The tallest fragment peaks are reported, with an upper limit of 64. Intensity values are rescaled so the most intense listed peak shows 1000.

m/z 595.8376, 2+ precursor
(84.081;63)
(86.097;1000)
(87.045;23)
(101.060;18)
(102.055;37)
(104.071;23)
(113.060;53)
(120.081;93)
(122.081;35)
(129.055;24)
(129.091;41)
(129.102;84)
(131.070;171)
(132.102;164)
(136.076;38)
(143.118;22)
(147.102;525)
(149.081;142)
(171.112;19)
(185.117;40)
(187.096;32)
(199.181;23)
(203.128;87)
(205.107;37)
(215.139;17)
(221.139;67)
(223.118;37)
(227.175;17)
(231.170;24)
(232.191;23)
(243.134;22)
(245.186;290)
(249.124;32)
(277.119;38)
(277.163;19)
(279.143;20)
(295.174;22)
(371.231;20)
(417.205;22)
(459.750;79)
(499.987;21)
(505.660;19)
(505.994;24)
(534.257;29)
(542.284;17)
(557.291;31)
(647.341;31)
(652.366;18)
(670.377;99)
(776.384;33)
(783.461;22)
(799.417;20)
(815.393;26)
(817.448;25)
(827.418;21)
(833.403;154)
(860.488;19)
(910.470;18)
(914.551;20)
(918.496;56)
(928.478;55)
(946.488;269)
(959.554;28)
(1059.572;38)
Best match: FEKELEGILL
Chance of being right: 0.99
Other contenders: none
Modifications: none
Formula: C56H91N11O17
Calculated mass: 1189.6594 Da
Mass error: +1.0 ppm
Intensity explained: 55%
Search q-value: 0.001
Source protein: Protein OS-9 (OS9, Q13438)
Protein positions: 436-445
Organism: Homo sapiens
Observed mass: 1189.661 Da
Residues the ladder does not order: F1-E2, K3-E4
Matched peaks:
imm(K-NH3)	84.081
imm(L/I)	86.097
imm(E)	102.055
imm(F)	120.081
y1	132.102
internal GI-CO	143.118
internal GI	171.112
internal EL-CO	215.139
y2-H2O	227.175
internal EL	243.134
y2	245.186
a2	249.124
b2	277.119
internal KEL	371.231
b7++	417.205
b4	534.257
b5	647.341
b6	776.384
b7-H2O	815.393
b7	833.403
y8	914.551
a8	918.496
b8-H2O	928.478
b8	946.488
b9	1059.572

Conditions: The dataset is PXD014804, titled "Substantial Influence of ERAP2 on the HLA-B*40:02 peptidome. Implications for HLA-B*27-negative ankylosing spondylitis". The biological material was derived from Homo sapiens. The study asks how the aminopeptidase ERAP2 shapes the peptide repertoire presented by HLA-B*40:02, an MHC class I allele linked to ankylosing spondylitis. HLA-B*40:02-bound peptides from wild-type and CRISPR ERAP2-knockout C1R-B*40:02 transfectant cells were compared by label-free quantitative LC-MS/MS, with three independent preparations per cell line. Sample details: strain: HMy2.C1R transfected with HLA-B*40:02; material: B lymphoblastoid cells; extract: HLA class I-bound peptides (W6/32 immunoaffinity, acid elution). Proteolytic digestion was not part of the sample preparation. Fragmentation was carried out by HCD, with Q Exactive as the instrument.